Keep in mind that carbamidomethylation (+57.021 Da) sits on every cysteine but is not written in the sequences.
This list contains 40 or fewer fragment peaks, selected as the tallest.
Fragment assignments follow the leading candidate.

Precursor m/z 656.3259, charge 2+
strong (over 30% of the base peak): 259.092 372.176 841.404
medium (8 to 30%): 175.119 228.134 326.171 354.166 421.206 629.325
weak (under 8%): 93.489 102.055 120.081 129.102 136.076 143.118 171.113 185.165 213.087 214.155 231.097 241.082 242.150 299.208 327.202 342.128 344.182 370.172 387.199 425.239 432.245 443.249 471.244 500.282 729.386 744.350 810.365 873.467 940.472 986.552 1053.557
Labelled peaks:
102.055 → a1
175.119 → y1
213.087 → internal-PD
231.097 → a2
241.082 → b2-H2O
259.092 → b2
326.171 → internal-LPD
342.128 → internal-PDE
344.182 → a3
354.166 → b3-H2O
370.172 → y3-NH3
372.176 → b3
387.199 → y3
421.206 → y7^2+
425.239 → internal-LVPD
443.249 → a4
471.244 → b4
500.282 → y4
629.325 → y5
744.350 → y6
841.404 → y7
940.472 → y8
1053.557 → y9
Candidate sequences: {"EELVPDELPDR": "99%"}
Modifications: none | Chemical formula: C56H90N14O22 | Monoisotopic mass: 1310.6354 Da | Explained intensity: 80% | Precursor neutral mass: 1310.637 Da | Order not shown by the fragments: P9-D10

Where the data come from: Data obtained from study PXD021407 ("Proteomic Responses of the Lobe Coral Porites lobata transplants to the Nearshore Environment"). Sample organism: Porites lobata. Reciprocal transplant experiment with lobe coral colonies from a polluted nearshore site and a less polluted offshore site, testing whether the populations are locally adapted. Fragments of three colonies per population were back- or cross-transplanted for 30 days (4 origin-by-site treatments) and the coral host proteome was compared. Sample conditions: material: coral fragment; extract: host S9 post-mitochondrial protein fraction, tryptic digest. Enzyme used for proteolysis: trypsin. MS/MS on Q Exactive, fragmentation by HCD.